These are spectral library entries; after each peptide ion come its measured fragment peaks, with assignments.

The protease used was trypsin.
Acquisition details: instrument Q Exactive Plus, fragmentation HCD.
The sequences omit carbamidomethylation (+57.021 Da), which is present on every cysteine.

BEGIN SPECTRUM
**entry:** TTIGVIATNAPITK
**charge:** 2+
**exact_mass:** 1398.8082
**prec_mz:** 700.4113
          m/e INTENSITY [%]         label
=========================================
      102.055            12
      110.071            25
      120.081            60
      129.102           100        y1-H2O
      130.086            33        y1-NH3
      136.076            41
      143.118            10     int IG-CO
      147.113            48            y1
      157.097            12        int GV
      159.077            10
      171.112            14        int IG
      173.128            26
      175.106            19            a2
      185.092            25        b2-H2O
      185.165            12
      187.108            10
      187.144            15     int TI-CO
      199.180            13
      201.123            28
      203.102            26            b2
      215.139            17        int TI
      240.133            14
      248.160            21            y2
      258.145            18
      268.165            12
      270.181            16       int IGV
      276.154             9
      298.175            20        b3-H2O
      355.198            12        b4-H2O
      373.208            19            b4
      436.258            10
      458.297            66            y4
      529.334            13            y5
      643.379            10            y6
      744.426            29            y7
      815.463            61            y8
      928.545            61            y9
     1024.489            11
     1084.636            29           y11
     1158.606            11
END SPECTRUM
Confidence: firm, 99%

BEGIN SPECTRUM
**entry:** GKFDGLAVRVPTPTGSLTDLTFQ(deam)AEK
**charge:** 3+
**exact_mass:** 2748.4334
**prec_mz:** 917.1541
          m/e INTENSITY [%]         label
=========================================
      201.122            22        int SL
      258.142            25        y2-H2O
      276.154            26            y2
      315.179            37        b3-H2O
      333.190            53            b3
      347.190            44            y3
      448.215            55            b4
      476.231            21            y4
      623.299            26            y5
      724.348            34            y6
      754.872            24        y14 2+
      837.431            69            y7
      898.477            22
      911.477            30 precursor-NH3 3+
      952.456            49            y8
      981.507            22        y18 2+
      989.471            20
      990.475            27
     1031.034            24        y19 2+
     1052.519            22
     1053.503            64            y9
     1056.573            25
     1066.559            53        y20 2+
     1089.537            29
     1123.084            25
     1151.130            21
     1151.611           100        y22 2+
     1166.580            22           y10
     1200.618            21    y23-NH3 2+
     1208.649            22
     1209.129            92        y23 2+
     1223.683            20       b12-H2O
     1241.691            22           b12
     1273.661            24    y24-H2O 2+
     1282.189            21
     1282.664            98        y24 2+
     1310.640            27           y12
     1404.701            24
     1465.796            21
     1508.736            31           y14
END SPECTRUM
Confidence: firm, 99%